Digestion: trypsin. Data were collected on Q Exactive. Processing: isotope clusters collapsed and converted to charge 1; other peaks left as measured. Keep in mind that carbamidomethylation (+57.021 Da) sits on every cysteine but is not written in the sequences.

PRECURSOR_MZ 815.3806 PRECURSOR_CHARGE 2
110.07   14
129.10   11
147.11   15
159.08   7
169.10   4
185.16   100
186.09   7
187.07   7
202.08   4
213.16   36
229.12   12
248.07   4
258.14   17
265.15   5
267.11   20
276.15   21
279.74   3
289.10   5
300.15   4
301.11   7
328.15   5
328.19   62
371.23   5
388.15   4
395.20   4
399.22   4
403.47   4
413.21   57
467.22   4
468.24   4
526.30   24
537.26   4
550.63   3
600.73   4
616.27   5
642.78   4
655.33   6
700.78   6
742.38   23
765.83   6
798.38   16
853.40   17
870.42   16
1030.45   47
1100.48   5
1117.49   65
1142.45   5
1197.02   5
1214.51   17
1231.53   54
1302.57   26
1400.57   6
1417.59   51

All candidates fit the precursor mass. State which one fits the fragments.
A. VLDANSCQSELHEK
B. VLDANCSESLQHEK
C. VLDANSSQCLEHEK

A fits best. Matching the b and y ions to the spectrum gives 17 for A, 13 for B and 14 for C.

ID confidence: 0.99
Peaks accounted for: H immonium (110.07), y1-H2O (129.10), y1 (147.11), int DA-CO (159.08), a2 (185.16), int AN (186.09), int DA (187.07), int NS (202.08), b2 (213.16), int LD (229.12), int SC (248.07), y2-H2O (258.14), int HE (267.11), y2 (276.15), int CQ (289.10), int LDA (300.15), int DAN (301.11), b3 (328.19), a4 (371.23), int DANS (388.15), y3-H2O (395.20), b4 (399.22), y3 (413.21), int SELH (467.22), y4 (526.30), y10++ (616.27), y11-H2O++ (642.78), y5 (655.33), y12-NH3++ (700.78), y6 (742.38), y13++ (765.83), y7-NH3 (853.40), y7 (870.42), y8 (1030.45), y9 (1117.49), y10-NH3 (1214.51), y10 (1231.53), y11 (1302.57), y12-NH3 (1400.57), y12 (1417.59)